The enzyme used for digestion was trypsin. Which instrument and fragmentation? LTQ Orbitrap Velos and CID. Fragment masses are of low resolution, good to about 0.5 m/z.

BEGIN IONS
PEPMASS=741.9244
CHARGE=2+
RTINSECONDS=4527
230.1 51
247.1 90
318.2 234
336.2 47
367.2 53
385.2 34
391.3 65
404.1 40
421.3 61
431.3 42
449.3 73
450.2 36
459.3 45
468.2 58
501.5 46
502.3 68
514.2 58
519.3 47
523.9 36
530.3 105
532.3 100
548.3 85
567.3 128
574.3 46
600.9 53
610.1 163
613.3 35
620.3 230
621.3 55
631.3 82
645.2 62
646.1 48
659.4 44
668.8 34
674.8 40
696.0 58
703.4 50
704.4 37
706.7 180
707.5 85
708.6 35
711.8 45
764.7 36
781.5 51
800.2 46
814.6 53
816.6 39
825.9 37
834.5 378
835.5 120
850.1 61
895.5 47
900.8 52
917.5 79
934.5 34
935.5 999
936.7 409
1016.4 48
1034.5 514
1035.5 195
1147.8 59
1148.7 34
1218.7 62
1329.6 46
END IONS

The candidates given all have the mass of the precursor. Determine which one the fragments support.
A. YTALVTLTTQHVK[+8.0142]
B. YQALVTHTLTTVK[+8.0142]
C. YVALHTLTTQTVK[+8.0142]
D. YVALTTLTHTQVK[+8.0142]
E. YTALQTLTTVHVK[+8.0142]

A, sequence YTALVTLTTQHVK[+8.0142]. Compare the matched b and y ions: 14 for A, 2 for B, 1 for C, 5 for D and 8 for E.

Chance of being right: 0.99
Peak labels: {"b2-H2O": 247.1, "b3-H2O": 318.2, "b3": 336.2, "y3": 391.3, "a4": 421.3, "b4-H2O": 431.3, "b4": 449.3, "y8 2+": 468.2, "y4-NH3": 502.3, "y4": 519.3, "b5-H2O": 530.3, "b5": 548.3, "y10 2+": 574.3, "y11 2+": 610.1, "y5": 620.3, "b6-H2O": 631.3, "y6-H2O": 703.4, "y7-H2O": 816.6, "y7": 834.5, "y7 M+1": 835.5, "y8-H2O": 917.5, "y8": 935.5, "y8 M+1": 936.7, "y9": 1034.5, "y9 M+1": 1035.5, "y10": 1147.8, "y10 M+1": 1148.7, "y11": 1218.7}